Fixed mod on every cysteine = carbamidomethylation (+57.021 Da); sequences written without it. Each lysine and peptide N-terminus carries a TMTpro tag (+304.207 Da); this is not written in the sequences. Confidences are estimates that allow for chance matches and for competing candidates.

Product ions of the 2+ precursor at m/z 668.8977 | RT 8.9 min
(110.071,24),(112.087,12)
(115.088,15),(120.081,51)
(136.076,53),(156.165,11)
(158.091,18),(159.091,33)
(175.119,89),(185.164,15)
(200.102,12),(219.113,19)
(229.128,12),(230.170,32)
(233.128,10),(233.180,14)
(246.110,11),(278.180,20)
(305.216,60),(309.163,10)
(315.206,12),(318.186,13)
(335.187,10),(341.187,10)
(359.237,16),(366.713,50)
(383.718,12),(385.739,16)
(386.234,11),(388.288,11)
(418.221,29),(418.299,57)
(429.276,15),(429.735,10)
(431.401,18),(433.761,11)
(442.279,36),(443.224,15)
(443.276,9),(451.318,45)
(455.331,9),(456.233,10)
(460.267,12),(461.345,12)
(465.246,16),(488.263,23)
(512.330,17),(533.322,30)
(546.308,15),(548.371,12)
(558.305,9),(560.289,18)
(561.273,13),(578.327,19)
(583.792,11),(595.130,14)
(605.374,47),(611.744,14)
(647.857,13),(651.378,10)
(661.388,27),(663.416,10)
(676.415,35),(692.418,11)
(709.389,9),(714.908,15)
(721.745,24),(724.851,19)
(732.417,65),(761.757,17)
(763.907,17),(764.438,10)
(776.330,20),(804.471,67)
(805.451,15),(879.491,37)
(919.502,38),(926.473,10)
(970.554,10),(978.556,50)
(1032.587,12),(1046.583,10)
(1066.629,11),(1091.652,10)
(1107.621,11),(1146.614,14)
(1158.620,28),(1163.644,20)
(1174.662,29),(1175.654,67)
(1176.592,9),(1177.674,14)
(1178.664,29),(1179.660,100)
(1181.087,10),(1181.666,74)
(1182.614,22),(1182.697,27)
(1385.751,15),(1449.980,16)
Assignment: IDQAFVLAR
Est. probability: 99%
Mass error: -2.0 ppm | Share of listed intensity explained: 32% | Protein: Cysteine sulfinic acid decarboxylase (CSAD, Q9Y600) | Location: 381-389 | Organism: Homo sapiens
Explained peaks:
175.119 y1
804.471 y7
732.417 b4
305.216 whole tag
418.299 b1
120.081 imm. F
978.556 b6
605.374 y5
919.502 y8
879.491 b5
676.415 y6
533.322 b2
661.388 b3
158.091 y1-NH3
359.237 y3
112.087 imm. R-NH3
229.128 y2-NH3
1091.652 b7

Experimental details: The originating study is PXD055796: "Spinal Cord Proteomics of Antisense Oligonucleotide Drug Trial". In terms of species, the sample is from Homo sapiens. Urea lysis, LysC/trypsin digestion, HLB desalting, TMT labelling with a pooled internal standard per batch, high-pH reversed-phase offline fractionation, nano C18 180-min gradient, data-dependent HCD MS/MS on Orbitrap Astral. The sample: run type: fraction series; material: spinal cord tissue; extract: high-pH reversed-phase peptide fraction; fraction: 06. The sample was digested using trypsin. These are HCD spectra acquired on Orbitrap Astral.